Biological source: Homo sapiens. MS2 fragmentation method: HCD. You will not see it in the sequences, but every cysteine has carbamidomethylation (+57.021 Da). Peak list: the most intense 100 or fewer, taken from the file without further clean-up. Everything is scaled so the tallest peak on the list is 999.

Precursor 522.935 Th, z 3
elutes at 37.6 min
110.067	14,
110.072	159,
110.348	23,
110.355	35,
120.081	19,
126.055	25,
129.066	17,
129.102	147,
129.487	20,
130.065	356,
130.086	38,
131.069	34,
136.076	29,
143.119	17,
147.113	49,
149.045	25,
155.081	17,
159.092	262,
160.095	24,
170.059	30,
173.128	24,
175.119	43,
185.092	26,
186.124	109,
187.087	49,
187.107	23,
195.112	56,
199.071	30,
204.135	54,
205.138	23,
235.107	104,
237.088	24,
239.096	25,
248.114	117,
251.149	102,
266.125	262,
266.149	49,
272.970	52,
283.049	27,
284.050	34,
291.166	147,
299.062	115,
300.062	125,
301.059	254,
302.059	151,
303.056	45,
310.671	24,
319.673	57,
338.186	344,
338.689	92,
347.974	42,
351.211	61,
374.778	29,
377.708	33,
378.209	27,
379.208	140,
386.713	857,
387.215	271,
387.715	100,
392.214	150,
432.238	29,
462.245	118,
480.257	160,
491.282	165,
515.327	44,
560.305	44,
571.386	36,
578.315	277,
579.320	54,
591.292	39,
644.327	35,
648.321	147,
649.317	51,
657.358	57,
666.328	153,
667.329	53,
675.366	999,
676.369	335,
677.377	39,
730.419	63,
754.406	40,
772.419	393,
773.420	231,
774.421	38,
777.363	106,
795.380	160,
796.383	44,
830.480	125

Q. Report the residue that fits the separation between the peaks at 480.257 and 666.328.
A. Observed difference: 186.071. Matching residue: tryptophan (W). Residue mass: 186.079.

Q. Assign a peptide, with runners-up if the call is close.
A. GAHLTWEPPSVTSGK - firm, 99%

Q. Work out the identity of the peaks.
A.
imm H 110.072
b(2) 129.066
y(1)-H2O 129.102
y(1)-NH3 130.086
y(1) 147.113
imm W 159.092
imm W 13C 160.095
int PS 185.092
y(2)-H2O 186.124
y(2)-NH3 187.107
int PP 195.112
y(2) 204.135
b(3)-H2O 248.114
int HL 251.149
b(3) 266.125
y(3) 291.166
y(7)++ 338.186
y(7)++ 13C 338.689
a(4) 351.211
y(8)-H2O++ 377.708
y(8)-H2O++ 13C 378.209
b(4) 379.208
y(8)++ 386.713
y(8)++ 13C 387.215
y(8)++ 13C2 387.715
y(4) 392.214
b(5)-H2O 462.245
b(5) 480.257
y(5) 491.282
y(6)-H2O 560.305
y(6) 578.315
y(6) 13C 579.320
b(6)-H2O 648.321
y(7)-H2O 657.358
b(6) 666.328
b(6) 13C 667.329
y(7) 675.366
y(7) 13C 676.369
y(7) 13C2 677.377
y(8)-H2O 754.406
y(8) 772.419
y(8) 13C 773.420
y(8) 13C2 774.421
b(7)-H2O 777.363
b(7) 795.380
b(7) 13C 796.383

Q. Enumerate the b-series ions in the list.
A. b2, b3, b4, b5, b6 and b7.